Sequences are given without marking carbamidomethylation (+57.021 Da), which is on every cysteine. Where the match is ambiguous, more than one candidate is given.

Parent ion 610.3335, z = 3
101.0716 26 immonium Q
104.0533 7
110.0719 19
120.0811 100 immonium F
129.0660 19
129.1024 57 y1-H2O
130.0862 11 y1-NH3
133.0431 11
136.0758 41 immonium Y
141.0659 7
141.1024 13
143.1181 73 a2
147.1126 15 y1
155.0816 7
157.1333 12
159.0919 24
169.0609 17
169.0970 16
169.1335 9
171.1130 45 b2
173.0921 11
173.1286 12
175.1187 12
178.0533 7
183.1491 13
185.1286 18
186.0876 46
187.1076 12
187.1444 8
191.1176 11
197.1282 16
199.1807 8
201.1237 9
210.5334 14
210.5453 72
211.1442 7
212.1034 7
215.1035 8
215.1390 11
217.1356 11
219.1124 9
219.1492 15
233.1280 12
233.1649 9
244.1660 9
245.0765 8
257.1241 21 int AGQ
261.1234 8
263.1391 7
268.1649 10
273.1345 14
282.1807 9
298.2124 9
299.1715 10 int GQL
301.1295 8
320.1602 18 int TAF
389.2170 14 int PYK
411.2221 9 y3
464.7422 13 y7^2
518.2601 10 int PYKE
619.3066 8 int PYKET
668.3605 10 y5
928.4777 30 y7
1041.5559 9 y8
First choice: VAGQLTAFLPYKETYK
Assignment confidence: 0.90
PTMs: none; Elemental formula: C87H133N19O24; Calculated monoisotopic mass: 1827.9771 Da; Precursor mass error: +0.9 ppm; Cleavages seen: 6 of 15; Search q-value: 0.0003; Protein: FAS1 domain-containing protein (A0A1I8JED0); Residues: 145-160; Organism: Macrostomum lignano

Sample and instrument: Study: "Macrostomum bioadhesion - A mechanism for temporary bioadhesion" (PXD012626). Species: Macrostomum lignano. Peptides were produced with trypsin as the protease. The spectra come from Q Exactive, and fragmentation was by HCD.